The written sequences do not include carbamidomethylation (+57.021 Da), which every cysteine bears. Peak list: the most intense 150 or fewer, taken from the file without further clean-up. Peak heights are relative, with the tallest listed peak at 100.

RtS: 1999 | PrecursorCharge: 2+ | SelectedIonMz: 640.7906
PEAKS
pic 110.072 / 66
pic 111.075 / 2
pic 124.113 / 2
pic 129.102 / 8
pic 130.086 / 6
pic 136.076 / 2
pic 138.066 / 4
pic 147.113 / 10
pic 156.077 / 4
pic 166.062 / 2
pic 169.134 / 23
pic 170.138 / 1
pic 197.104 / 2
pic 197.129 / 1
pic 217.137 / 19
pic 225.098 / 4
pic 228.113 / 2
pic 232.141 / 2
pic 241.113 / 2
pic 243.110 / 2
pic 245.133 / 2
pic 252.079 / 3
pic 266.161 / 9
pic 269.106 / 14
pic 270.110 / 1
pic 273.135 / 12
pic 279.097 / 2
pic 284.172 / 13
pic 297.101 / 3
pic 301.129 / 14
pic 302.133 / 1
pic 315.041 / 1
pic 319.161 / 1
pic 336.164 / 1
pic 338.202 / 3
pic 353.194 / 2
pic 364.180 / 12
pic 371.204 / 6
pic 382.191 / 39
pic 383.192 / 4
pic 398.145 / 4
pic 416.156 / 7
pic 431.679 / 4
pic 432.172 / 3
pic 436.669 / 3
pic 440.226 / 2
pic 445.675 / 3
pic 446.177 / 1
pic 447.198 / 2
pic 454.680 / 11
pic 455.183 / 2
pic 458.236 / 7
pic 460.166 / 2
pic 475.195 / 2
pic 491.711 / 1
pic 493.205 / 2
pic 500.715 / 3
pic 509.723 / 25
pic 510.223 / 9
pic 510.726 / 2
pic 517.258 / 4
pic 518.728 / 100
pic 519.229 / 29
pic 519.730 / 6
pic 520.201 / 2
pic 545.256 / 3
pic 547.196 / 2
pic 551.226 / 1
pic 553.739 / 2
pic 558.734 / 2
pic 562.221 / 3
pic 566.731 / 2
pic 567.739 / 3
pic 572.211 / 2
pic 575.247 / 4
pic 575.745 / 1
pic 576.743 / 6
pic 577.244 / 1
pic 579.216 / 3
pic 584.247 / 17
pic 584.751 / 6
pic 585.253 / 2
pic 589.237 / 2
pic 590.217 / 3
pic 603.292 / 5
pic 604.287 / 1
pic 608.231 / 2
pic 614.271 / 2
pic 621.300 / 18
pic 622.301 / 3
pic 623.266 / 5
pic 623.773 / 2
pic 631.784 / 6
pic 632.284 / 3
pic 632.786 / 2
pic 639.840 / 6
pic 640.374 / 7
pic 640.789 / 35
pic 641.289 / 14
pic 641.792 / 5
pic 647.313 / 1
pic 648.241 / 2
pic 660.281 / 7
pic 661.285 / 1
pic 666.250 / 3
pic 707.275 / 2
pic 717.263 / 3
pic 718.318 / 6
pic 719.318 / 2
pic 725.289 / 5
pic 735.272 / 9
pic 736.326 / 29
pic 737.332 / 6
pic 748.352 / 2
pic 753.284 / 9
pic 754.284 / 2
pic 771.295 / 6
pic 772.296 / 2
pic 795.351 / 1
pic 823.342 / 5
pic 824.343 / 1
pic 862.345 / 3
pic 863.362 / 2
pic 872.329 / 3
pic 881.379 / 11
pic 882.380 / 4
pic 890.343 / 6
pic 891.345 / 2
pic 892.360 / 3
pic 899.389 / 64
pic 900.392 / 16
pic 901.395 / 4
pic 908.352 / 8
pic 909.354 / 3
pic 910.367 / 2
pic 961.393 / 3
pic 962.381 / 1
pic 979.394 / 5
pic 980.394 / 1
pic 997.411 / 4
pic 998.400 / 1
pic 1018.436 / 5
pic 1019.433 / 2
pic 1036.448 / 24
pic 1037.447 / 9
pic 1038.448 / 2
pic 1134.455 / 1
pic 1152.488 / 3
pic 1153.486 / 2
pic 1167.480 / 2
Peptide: LMHYDYSSHK, near certain
Modified residues: none
Precursor error: +0.9 ppm
Backbone bonds with an ion: 9 of 9
Neutral mass: 1279.567 Da
Ion assignments: y1 (147.113) | y2 (284.172) | y3 (371.204) | y4 (458.236) | y5 (621.300) | y6 (736.326) | y7 (899.389) | y8 (1036.448) | y8++ (518.728) | y9 (1167.480) | y9++ (584.247) | b2 (245.133) | b3 (382.191) | b4 (545.256) | b5 (660.281) | b6 (823.342) | b8 (997.411) | b9++ (567.739) | y1-H2O (129.102) | y1-NH3 (130.086) | y2-H2O (266.161) | y3-H2O (353.194) | y4-H2O (440.226) | y5-H2O (603.292) | y6-H2O (718.318) | y7-H2O (881.379) | y8-H2O (1018.436) | y8-H2O++ (509.723) | y9-H2O++ (575.247) | b3-H2O (364.180) | b7-H2O (892.360) | b8-H2O (979.394) | b9-H2O++ (558.734) | a2 (217.137) | a4 (517.258) | a5 (632.284) | a6 (795.351) | prec-H2O++ (631.784) | prec++ (640.789) | int(SH-CO) (197.104) | int(SH) (225.098) | int(MH-CO) (241.113) | int(MH) (269.106) | int(HY-CO) (273.135) | int(YD) (279.097) | int(HY) (301.129) | int(HYD) (416.156) | int(MHY) (432.172) | int(YSSH) (475.195) | int(MHYD) (547.196) | int(HYDY) (579.216) | immonium H (110.072) | immonium Y (136.076) | immonium H iso1 (111.075) | int(MH) iso1 (270.110) | int(HY) iso1 (302.133) | b3 iso1 (383.192) | y8-H2O++ iso1 (510.223) | y8-H2O++ iso2 (510.726) | y8++ iso1 (519.229) | y8++ iso2 (519.730) | y9-H2O++ iso1 (575.745) | y9++ iso1 (584.751) | y9++ iso2 (585.253) | y5 iso1 (622.301) | prec++ iso1 (641.289) | prec++ iso2 (641.792) | b5 iso1 (661.285) | y6-H2O iso1 (719.318) | y6 iso1 (737.332) | b6 iso1 (824.343) | y7-H2O iso1 (882.380) | y7 iso1 (900.392) | y7 iso2 (901.395) | b8-H2O iso1 (980.394) | y8-H2O iso1 (1019.433) | y8 iso1 (1037.447) | y8 iso2 (1038.448)

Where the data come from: Sampled organism(s): Homo sapiens. Spectra were acquired by HCD fragmentation.